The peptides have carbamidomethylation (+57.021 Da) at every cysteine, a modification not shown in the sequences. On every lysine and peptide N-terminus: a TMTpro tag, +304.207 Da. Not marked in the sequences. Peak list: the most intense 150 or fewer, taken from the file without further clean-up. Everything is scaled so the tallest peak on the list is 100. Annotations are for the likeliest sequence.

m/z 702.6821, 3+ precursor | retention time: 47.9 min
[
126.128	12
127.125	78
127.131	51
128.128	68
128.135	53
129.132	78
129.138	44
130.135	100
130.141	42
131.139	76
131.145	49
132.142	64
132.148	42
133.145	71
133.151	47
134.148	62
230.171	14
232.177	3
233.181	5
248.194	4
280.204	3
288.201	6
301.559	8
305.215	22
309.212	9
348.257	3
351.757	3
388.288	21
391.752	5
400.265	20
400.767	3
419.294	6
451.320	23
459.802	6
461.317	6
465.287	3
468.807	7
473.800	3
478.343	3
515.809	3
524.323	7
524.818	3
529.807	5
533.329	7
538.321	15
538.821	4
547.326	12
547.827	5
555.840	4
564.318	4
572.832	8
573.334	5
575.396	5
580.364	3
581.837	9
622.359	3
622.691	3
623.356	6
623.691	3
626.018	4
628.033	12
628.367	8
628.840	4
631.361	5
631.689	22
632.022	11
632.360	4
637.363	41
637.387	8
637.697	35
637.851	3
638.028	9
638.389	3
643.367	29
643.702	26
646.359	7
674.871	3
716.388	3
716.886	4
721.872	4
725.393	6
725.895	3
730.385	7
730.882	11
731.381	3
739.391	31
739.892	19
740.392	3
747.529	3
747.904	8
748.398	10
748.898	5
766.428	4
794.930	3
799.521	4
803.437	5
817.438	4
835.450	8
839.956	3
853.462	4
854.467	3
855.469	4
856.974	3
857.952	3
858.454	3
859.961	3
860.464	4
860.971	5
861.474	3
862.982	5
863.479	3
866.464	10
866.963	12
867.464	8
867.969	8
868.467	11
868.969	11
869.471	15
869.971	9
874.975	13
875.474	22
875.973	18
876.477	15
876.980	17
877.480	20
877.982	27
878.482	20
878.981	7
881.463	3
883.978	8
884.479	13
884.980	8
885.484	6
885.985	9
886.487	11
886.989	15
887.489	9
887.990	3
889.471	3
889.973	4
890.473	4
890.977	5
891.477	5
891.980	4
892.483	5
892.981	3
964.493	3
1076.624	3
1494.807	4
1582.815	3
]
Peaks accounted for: 451.320 -> y1 +K, 580.364 -> y2 +E, 637.387 -> y3 +G, 766.428 -> y4 +E, 461.317 -> b1 +R, 309.212 -> b2^2 +R, 835.450 -> y5-H3PO4, 964.493 -> y6-H3PO4, 799.521 -> b4-H3PO4, 400.265 -> b4-H3PO4^2, 473.800 -> b5-H3PO4^2, 538.321 -> b6-H3PO4^2, 305.215 -> tag ion, 126.128 -> reporter ion, 127.125 -> reporter ion, 127.131 -> reporter ion, 128.128 -> reporter ion, 128.135 -> reporter ion, 129.132 -> reporter ion, 129.138 -> reporter ion, 130.135 -> reporter ion, 130.141 -> reporter ion, 131.139 -> reporter ion, 131.145 -> reporter ion, 132.142 -> reporter ion, 132.148 -> reporter ion, 133.145 -> reporter ion, 133.151 -> reporter ion, 134.148 -> reporter ion, 400.767 -> b4-H3PO4^2 M+1, 538.821 -> b6-H3PO4^2 M+1
First choice: RRLS[Phospho]FES[Phospho]EGEK
Probability correct: 90%
Modifications: phosphorylation on S4 and phosphorylation on S7; Elemental formula: C72[13C]14H144N20[15N]4O32P2; Calculated mass: 2105.0205 Da; Mass error: +1.9 ppm; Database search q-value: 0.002; Measured neutral mass: 2105.024 Da

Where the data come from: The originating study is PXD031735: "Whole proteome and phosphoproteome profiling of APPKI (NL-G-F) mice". The sample was sourced from Mus musculus. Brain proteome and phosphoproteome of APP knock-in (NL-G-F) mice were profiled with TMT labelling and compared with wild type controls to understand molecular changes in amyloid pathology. Protease for the digest: trypsin. The measurements used Q Exactive HF as the mass spectrometer and HCD for fragmentation.